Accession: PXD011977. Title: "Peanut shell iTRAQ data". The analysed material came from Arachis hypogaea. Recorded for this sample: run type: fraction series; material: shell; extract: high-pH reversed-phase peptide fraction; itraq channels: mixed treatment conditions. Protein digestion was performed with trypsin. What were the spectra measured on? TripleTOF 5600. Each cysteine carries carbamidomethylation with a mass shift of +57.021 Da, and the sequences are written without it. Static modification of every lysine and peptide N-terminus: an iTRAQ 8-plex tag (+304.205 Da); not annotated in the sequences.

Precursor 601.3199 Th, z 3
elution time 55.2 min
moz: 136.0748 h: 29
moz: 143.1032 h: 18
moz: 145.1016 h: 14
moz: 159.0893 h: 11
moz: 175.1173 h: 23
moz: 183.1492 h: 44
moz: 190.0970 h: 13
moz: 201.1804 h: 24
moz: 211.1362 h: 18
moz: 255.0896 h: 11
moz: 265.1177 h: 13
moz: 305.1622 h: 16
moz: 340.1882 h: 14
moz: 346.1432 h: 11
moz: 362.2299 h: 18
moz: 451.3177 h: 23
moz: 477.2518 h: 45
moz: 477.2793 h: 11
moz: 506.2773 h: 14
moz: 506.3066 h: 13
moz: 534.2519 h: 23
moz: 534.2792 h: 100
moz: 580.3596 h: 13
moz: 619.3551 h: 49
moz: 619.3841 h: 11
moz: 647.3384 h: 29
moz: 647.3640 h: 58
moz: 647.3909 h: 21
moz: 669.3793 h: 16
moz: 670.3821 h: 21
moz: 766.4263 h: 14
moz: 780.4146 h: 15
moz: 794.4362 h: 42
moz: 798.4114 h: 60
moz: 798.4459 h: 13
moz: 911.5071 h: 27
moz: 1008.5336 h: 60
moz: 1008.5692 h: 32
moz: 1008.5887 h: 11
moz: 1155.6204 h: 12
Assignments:
y1 175.1173
y4 506.3066
y5 669.3793
y6 798.4114
y7 911.5071
y8 1008.5336
y9 1155.6204
b1 362.2299
b2 477.2518
b3 534.2792
b4 647.3640
b5 794.4362
y2-NH3 305.1622
y6-H2O 780.4146
a3 506.2773
a5 766.4263
int(PIE) 340.1882
immonium Y 136.0748
Peptide: GDGIFPIEYALFR
ID confidence: 99%
Mods: only the fixed ones | Theoretical neutral mass: 1800.9717 Da | Matched intensity: 57%